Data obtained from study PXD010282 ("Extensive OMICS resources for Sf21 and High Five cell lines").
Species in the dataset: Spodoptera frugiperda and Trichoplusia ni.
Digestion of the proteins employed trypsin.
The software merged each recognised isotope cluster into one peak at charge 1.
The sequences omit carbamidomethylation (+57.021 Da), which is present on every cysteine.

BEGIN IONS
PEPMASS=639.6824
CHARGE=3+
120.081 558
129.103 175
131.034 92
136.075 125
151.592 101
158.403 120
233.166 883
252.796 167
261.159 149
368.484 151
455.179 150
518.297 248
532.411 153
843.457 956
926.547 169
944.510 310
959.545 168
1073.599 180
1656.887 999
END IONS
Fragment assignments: y(4) 518.297, y(7) +PID 843.457, y(8) +T 944.510, y(14) 1656.887, b(2) +FI 261.159, a(2) 233.166, imm. F 120.081
Interpretation: FILDQDIKTPIDLTER
Estimated probability: 90%
Other candidates: nothing close
Modifications: none | Theoretical neutral mass: 1916.0255 Da | Explained intensity: 70% | Bonds covered: 4 of 15 | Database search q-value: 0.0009 | Source protein: tRNA (guanine(26)-N(2))-dimethyltransferase (LOC113493799, A0A7E5VH22) | Residues: 472-487 | Organism: Trichoplusia ni | Precursor neutral mass: 1916.025 Da